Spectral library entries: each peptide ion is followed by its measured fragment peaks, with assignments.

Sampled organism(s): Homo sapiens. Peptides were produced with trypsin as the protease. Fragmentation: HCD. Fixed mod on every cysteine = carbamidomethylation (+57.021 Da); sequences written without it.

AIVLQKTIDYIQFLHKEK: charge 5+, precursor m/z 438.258
mz 110.072 intensity 4 [Imm-H]
mz 119.049 intensity 8
mz 120.081 intensity 9 [Imm-F]
mz 129.103 intensity 33 [y1-H2O]
mz 130.087 intensity 5 [y1-NH3]
mz 136.076 intensity 100 [Imm-Y]
mz 147.113 intensity 11 [y1]
mz 157.134 intensity 91 [a2]
mz 185.129 intensity 47 [b2]
mz 185.165 intensity 38 [internal IV-CO]
mz 210.950 intensity 3
mz 213.159 intensity 16 [internal IV]
mz 222.124 intensity 2
mz 225.124 intensity 3
mz 229.118 intensity 3 [internal ID]
mz 230.129 intensity 4
mz 233.167 intensity 4
mz 239.176 intensity 4
mz 240.135 intensity 13
mz 242.151 intensity 10 [internal LQ]
mz 248.140 intensity 3
mz 249.162 intensity 5
mz 251.103 intensity 5
mz 258.123 intensity 4
mz 258.147 intensity 5 [y2-H2O]
mz 266.161 intensity 11 [internal HK]
mz 276.159 intensity 4 [y2]
mz 284.196 intensity 20 [b3]
mz 302.087 intensity 3
mz 341.218 intensity 2 [internal VLQ]
mz 369.291 intensity 2
mz 386.240 intensity 3 [y3-H2O]
mz 397.279 intensity 5 [b4]
mz 404.250 intensity 13 [y3]
mz 447.751 intensity 3
mz 456.261 intensity 10 [y7-H2O^2]
mz 456.755 intensity 10 [y7-NH3^2]
mz 458.262 intensity 5 [internal KTID]
mz 465.260 intensity 3 [y7^2]
mz 466.121 intensity 2
mz 481.255 intensity 3
mz 486.367 intensity 2
mz 524.302 intensity 2
mz 541.312 intensity 24 [y4]
mz 568.310 intensity 5
mz 570.214 intensity 3
mz 586.320 intensity 12
mz 621.325 intensity 9
mz 636.364 intensity 4
mz 637.357 intensity 4
mz 654.397 intensity 13 [y5]
mz 655.388 intensity 3
mz 699.405 intensity 10
mz 731.378 intensity 3
mz 766.382 intensity 4
mz 784.412 intensity 3
mz 798.473 intensity 20
mz 801.464 intensity 11 [y6]
mz 862.473 intensity 5
mz 961.528 intensity 3
mz 982.593 intensity 31 [b9]
mz 1087.806 intensity 3
mz 1746.938 intensity 4
mz 2021.572 intensity 3
How sure: near certain

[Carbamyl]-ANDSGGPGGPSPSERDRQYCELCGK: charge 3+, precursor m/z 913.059
mz 114.056 intensity 28
mz 129.102 intensity 71 [y1-H2O]
mz 130.086 intensity 11 [y1-NH3]
mz 147.113 intensity 15 [y1]
mz 186.124 intensity 10 [y2-H2O]
mz 203.066 intensity 15
mz 204.135 intensity 59 [y2]
mz 228.260 intensity 38
mz 229.082 intensity 43
mz 231.062 intensity 29
mz 344.110 intensity 61
mz 364.167 intensity 53 [y3]
mz 413.131 intensity 16
mz 431.143 intensity 38
mz 470.150 intensity 29
mz 477.252 intensity 33 [y4]
mz 545.185 intensity 25 [b6]
mz 607.276 intensity 32 [y9^2]
mz 731.665 intensity 25
mz 732.000 intensity 66
mz 750.670 intensity 14
mz 751.011 intensity 58
mz 770.353 intensity 26
mz 798.697 intensity 100
mz 819.081 intensity 11
mz 837.029 intensity 44 [y23^3]
mz 837.368 intensity 95 [y23^3 M+1]
mz 860.174 intensity 25
mz 870.142 intensity 14
mz 875.378 intensity 36
mz 884.419 intensity 10
mz 893.462 intensity 10
mz 894.046 intensity 11
mz 899.391 intensity 26 [y14^2]
mz 900.406 intensity 27
mz 904.148 intensity 10
mz 905.902 intensity 12
mz 906.153 intensity 13
mz 907.063 intensity 14 [precursor-H2O^3]
mz 907.388 intensity 60 [precursor-NH3^3]
mz 983.434 intensity 10
mz 991.437 intensity 13 [y16^2]
mz 991.931 intensity 52
mz 1019.966 intensity 11 [y17^2]
mz 1088.489 intensity 13 [y19-NH3^2]
mz 1088.991 intensity 23 [y19-NH3^2 M+1]
mz 1096.993 intensity 44 [y19^2]
mz 1097.495 intensity 72 [y19^2 M+1]
mz 1125.510 intensity 14 [y20^2]
mz 1126.012 intensity 55
mz 1130.962 intensity 15 [b21^2]
mz 1131.465 intensity 33 [b21^2 M+1]
mz 1146.007 intensity 13
mz 1154.014 intensity 48 [y21^2]
mz 1187.505 intensity 24 [b22^2]
mz 1188.001 intensity 47 [b22^2 M+1]
mz 1197.524 intensity 14 [y22^2]
mz 1198.019 intensity 36 [y22^2 M+1]
mz 1267.523 intensity 15 [b23^2]
mz 1268.019 intensity 41 [b23^2 M+1]
mz 1296.029 intensity 16 [b24^2]
mz 1296.526 intensity 28 [b24^2 M+1]
mz 1297.538 intensity 30
mz 1305.533 intensity 44
How sure: near certain